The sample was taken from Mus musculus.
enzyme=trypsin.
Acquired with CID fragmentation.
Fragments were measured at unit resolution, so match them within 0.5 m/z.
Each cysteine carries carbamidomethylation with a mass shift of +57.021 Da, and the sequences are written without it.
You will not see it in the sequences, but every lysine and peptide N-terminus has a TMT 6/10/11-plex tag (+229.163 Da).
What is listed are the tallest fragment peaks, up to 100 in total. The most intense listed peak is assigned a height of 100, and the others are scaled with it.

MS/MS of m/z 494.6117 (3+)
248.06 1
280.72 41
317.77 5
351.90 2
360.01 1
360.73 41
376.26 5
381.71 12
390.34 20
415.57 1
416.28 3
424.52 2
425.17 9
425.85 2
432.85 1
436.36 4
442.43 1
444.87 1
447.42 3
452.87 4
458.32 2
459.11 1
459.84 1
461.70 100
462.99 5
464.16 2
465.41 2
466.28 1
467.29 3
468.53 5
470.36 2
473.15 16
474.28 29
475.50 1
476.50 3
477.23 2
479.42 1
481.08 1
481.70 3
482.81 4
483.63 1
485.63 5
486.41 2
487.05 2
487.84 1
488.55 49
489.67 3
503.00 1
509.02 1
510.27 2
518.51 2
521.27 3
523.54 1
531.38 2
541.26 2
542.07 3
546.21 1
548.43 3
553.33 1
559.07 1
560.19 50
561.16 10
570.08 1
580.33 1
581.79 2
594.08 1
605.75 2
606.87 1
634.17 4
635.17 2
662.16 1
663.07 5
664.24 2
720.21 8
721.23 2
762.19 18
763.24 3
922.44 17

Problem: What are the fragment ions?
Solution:
376.26 → y1
560.19 → y3
280.72 → y3++
720.21 → y4
360.73 → y4++
425.17 → y5++
521.27 → b2
634.17 → b3
762.19 → b4
381.71 → b4++
922.44 → b5
461.70 → b5++
488.55 → p-H2O+++
561.16 → y3 isotope
635.17 → b3 isotope
721.23 → y4 isotope
763.24 → b4 isotope

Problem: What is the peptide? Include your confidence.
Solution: QYLQCPSK - 99%

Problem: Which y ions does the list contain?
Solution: y1, y3, y4 and y5.

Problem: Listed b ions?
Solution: b2, b3, b4 and b5.

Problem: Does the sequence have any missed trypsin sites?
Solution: Zero.

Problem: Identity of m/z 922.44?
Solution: The annotation at m/z 922.44 is b5, which stands for the first 5 residues (QYLQC), charge 1+.